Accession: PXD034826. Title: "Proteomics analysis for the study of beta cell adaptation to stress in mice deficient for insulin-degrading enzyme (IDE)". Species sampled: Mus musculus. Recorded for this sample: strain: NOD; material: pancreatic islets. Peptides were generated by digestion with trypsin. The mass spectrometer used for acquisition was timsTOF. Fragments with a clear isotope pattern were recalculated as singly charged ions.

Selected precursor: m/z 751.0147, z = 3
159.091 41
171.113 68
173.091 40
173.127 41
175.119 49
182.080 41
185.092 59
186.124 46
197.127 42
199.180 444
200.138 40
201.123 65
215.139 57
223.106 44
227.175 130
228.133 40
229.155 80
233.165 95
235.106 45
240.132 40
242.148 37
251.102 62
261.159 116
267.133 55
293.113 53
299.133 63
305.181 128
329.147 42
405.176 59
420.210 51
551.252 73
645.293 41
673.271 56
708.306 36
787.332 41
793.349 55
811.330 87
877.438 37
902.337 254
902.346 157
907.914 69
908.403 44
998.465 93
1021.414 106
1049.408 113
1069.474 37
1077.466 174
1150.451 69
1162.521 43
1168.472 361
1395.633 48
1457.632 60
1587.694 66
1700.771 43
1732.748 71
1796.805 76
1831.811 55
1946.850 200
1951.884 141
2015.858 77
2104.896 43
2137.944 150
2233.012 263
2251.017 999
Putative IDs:
1) LGEHNINVLEGNEQFVDSAK, carrying a calcium ion in place of two protons (+37.947 Da) at an undetermined site (prob. 0.90)
Organism: Mus musculus; Observed mass: 2250.022 Da
Labelled peaks: b2 at 171.113, y2-H2O at 200.138, y2-NH3 at 201.123, y3 at 305.181, y4 at 420.210, b5 at 551.252, b14^2 at 793.349, b8 at 877.438, y16^2 at 907.914, y19^2 at 1069.474, b13 at 1457.632, y14 at 1587.694, y15 at 1700.771, b15 at 1732.748, y16-H2O at 1796.805, b16 at 1831.811, b17 at 1946.850, y17 at 1951.884, b18-H2O at 2015.858, b19 at 2104.896, y19 at 2137.944, parent at 2251.017